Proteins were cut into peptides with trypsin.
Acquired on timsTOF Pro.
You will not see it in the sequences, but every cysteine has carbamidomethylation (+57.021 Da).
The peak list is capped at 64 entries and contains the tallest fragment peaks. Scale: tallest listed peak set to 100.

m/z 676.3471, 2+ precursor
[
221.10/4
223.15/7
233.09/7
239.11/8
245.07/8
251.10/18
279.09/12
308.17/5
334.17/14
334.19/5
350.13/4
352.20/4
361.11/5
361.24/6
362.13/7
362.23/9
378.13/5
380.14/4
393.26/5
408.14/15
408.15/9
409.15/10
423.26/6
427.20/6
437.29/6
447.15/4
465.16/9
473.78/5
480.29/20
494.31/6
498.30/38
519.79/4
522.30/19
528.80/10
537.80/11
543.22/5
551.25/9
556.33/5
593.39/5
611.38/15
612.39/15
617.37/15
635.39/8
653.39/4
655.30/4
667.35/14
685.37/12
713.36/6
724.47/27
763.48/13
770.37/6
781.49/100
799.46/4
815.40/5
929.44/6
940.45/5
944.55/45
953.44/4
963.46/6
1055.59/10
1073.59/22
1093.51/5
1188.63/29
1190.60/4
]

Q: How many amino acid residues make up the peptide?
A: Residues: 11.

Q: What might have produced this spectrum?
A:
#1 YDEYGLIHTIK | near certain

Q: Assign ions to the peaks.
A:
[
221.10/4 [internal HT-H2O]
223.15/7 [unknown]
233.09/7 [unknown]
239.11/8 [internal HT]
245.07/8 [internal DE]
251.10/18 [a(2)+]
279.09/12 [b(2)+]
308.17/5 [unknown]
334.17/14 [internal YGL]
334.19/5 [unknown]
350.13/4 [internal EYG]
352.20/4 [unknown]
361.11/5 [unknown]
361.24/6 [y(3)+]
362.13/7 [unknown]
362.23/9 [unknown]
378.13/5 [unknown]
380.14/4 [a(3)+]
393.26/5 [unknown]
408.14/15 [b(3)+]
408.15/9 [unknown]
409.15/10 [unknown]
423.26/6 [unknown]
427.20/6 [unknown]
437.29/6 [unknown]
447.15/4 [unknown]
465.16/9 [unknown]
473.78/5 [unknown]
480.29/20 [y(4)-H2O+]
494.31/6 [unknown]
498.30/38 [y(4)+]
519.79/4 [unknown]
522.30/19 [unknown]
528.80/10 [unknown]
537.80/11 [unknown]
543.22/5 [unknown]
551.25/9 [unknown]
556.33/5 [unknown]
593.39/5 [unknown]
611.38/15 [y(5)+]
612.39/15 [unknown]
617.37/15 [unknown]
635.39/8 [unknown]
653.39/4 [unknown]
655.30/4 [unknown]
667.35/14 [unknown]
685.37/12 [unknown]
713.36/6 [unknown]
724.47/27 [y(6)+]
763.48/13 [y(7)-H2O+]
770.37/6 [unknown]
781.49/100 [y(7)+]
799.46/4 [unknown]
815.40/5 [unknown]
929.44/6 [unknown]
940.45/5 [unknown]
944.55/45 [y(8)+]
953.44/4 [unknown]
963.46/6 [unknown]
1055.59/10 [y(9)-H2O+]
1073.59/22 [y(9)+]
1093.51/5 [unknown]
1188.63/29 [y(10)+]
1190.60/4 [unknown]
]

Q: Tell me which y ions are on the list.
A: y3, y4, y5, y6, y7, y8, y9 and y10.

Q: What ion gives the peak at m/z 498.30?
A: The peak at m/z 498.30 comes from y(4)+, that is, the last 4 residues (HTIK), charge 1+.